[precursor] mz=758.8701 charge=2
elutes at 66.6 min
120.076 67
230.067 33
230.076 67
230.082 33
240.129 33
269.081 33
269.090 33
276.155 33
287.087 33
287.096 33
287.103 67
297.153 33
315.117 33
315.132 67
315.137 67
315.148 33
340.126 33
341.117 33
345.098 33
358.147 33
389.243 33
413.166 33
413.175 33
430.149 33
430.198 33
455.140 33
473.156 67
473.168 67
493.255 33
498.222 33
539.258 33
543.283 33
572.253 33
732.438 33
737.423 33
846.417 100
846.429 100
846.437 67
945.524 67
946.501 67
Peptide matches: {"[Carbamyl]-DAGADVVGGDDLIEK": "35%"}
Observed mass: 1515.726 Da
Peak annotations:
120.076 67 [?]
230.067 33 [?]
230.076 67 [b2+]
230.082 33 [?]
240.129 33 [?]
269.081 33 [?]
269.090 33 [b3-H2O+]
276.155 33 [y2+]
287.087 33 [?]
287.096 33 [b3+]
287.103 67 [?]
297.153 33 [?]
315.117 33 [?]
315.132 67 [?]
315.137 67 [?]
315.148 33 [?]
340.126 33 [b4-H2O+]
341.117 33 [?]
345.098 33 [?]
358.147 33 [?]
389.243 33 [y3+]
413.166 33 [?]
413.175 33 [?]
430.149 33 [?]
430.198 33 [?]
455.140 33 [?]
473.156 67 [?]
473.168 67 [b5+]
493.255 33 [?]
498.222 33 [?]
539.258 33 [?]
543.283 33 [?]
572.253 33 [?]
732.438 33 [?]
737.423 33 [?]
846.417 100 [y8+]
846.429 100 [?]
846.437 67 [?]
945.524 67 [?]
946.501 67 [?]

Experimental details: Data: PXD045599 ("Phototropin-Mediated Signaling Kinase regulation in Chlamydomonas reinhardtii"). The biological source of the sample is Chlamydomonas reinhardtii. Protein digestion was performed with trypsin. Tandem mass spectra were obtained on TripleTOF 5600.